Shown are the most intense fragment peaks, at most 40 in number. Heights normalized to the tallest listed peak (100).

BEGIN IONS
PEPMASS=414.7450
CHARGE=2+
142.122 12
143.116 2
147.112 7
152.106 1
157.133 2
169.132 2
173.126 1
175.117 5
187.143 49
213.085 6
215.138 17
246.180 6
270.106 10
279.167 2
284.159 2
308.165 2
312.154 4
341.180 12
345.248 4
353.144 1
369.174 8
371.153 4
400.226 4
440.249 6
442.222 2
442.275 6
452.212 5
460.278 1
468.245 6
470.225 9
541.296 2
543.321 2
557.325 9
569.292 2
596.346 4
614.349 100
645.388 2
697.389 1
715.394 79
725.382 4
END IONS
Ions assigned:
147.11  y1 +K
246.18  y2 +V
345.25  y3 +V
460.28  y4 +D
557.33  y5 +P
279.17  y5++
614.35  y6 +G
715.39  y7 +T
215.14  b2 +IT
697.39  y7-H2O
187.14  a2
213.09  PD internal
270.11  GPD internal
312.15  PDV internal
369.17  GPDV internal
371.15  TGPD internal
Top hit: ITGPDVVK (prob. 0.99)
Modified residues: none | Chemical formula: C37H65N9O12 | Matched intensity: 76% | Organism: Homo sapiens | Observed mass: 827.475 Da | Cleavage: one end was not made by the enzyme | Residues the ladder does not order: none

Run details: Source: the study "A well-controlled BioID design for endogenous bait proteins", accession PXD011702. Derived from Homo sapiens. Sample details: strain: HCT116; material: cells; treatment: doxorubicin and biotin; dose: doxorubicin 1 µM; biotin 50 µM; time: 24 h; medium: McCoy's 5A with dialyzed FBS; extract: streptavidin enrichment of biotinylated proteins. Digestion was done with trypsin. The data come from Q Exactive. Fragment m/z values are singly charged equivalents where a charge could be assigned, and as recorded otherwise.